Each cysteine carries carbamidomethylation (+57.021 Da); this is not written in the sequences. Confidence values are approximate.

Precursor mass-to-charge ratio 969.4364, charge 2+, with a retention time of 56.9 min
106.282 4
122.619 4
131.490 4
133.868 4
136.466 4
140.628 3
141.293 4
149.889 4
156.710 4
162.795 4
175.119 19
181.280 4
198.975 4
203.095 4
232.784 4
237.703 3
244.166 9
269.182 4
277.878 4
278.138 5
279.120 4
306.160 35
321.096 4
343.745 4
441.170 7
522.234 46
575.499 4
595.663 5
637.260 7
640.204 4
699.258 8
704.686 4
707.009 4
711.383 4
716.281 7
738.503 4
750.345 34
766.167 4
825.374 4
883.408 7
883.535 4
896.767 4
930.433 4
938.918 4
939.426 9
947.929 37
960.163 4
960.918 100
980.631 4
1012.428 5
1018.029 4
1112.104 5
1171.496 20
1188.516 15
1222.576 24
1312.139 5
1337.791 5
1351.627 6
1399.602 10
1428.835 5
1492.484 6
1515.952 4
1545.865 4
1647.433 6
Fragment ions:
175.12	y1
306.16	y2
441.17	b3-NH3
522.23	y4
637.26	y5
699.26	b5-NH3
716.28	b5
750.35	y6
883.41	y14++
960.92	p-NH3++
1171.50	b9-NH3
1188.52	b9
1222.58	y10
1351.63	y11
1399.60	b11-NH3
Putative IDs: {"[+43.0058]-EREEEPLFDIDSEMR": "confident"}
Modifications: carbamylation on the N-terminus; Molecular formula: C80H124N22O32S; Matched intensity: 58%; Protein's organism: Homo sapiens

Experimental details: Source species: Homo sapiens. Sample conditions: clinical group: histologically normal; time: adult; material: heart; extract: basic reversed-phase peptide fractionation; method: basic reversed-phase fractionation, LTQ Orbitrap Velos; fraction: 06. The protein sample was treated with trypsin for digestion. Fragmentation was carried out by HCD.